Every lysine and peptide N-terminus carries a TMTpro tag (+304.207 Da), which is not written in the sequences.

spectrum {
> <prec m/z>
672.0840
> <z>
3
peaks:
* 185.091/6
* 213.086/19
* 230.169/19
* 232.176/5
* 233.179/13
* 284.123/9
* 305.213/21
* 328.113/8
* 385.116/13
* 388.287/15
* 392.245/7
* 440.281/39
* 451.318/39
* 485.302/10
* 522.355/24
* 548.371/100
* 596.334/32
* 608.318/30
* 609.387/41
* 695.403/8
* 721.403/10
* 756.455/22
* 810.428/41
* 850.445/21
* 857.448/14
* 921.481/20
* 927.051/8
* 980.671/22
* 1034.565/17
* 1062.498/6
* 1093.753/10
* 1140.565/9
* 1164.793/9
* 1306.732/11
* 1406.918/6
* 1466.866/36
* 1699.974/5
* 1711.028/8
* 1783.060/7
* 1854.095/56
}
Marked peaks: 305.213: whole tag, 392.245: b1, 451.318: y1, 548.371: y2, 608.318: b3, 721.403: b4, 850.445: b5, 921.481: b6, 980.671: y3, 1034.565: b7, 1093.753: y4, 1164.793: y5, 1406.918: y7, 1466.866: b8
Matches:
1. STDIEAIKPK (prob. 0.99)
Mods: only the fixed ones; Formula: C72[13C]21H159N15[15N]6O26; Calculated mass: 2013.2292 Da; Explained intensity: 44%; Cleavages seen: 8 of 9; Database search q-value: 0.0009; Protein match: Complement factor H-related protein C (Cfhr4, Q0KHD3); Residues: 461-470; Order not shown by the fragments: T2-D3

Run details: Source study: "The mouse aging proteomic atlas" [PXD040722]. Organism(s): Mus musculus. Proteolytic enzyme: trypsin. These spectra were measured on Orbitrap Fusion Lumos.